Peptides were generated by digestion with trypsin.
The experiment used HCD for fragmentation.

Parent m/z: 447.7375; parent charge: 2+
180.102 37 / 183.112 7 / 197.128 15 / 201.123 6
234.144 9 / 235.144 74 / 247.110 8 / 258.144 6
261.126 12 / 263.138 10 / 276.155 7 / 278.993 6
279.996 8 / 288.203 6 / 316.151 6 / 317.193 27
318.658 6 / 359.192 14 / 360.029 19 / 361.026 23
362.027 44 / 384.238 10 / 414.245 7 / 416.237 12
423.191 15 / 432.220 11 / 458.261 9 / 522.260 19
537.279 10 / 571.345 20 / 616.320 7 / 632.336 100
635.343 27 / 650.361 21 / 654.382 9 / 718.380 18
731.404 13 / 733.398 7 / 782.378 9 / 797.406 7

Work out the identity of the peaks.
y3 +AAR at 317.193; y4 +D at 432.220; y6 +SL at 632.336; y7 +V at 731.404; b2 +YV at 263.138; a2 at 235.144; internal-SLD at 316.151

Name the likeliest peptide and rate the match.
YVSLDAAR
Confidence: 99%
Looks chimeric with: LM[Oxidation]IVM[Oxidation]EK, 2+, precursor 448.23. Ions: b2 at 261.126; y2 at 276.155; y3 at 423.191; y4 at 522.260; y5 at 635.343; y6 at 782.378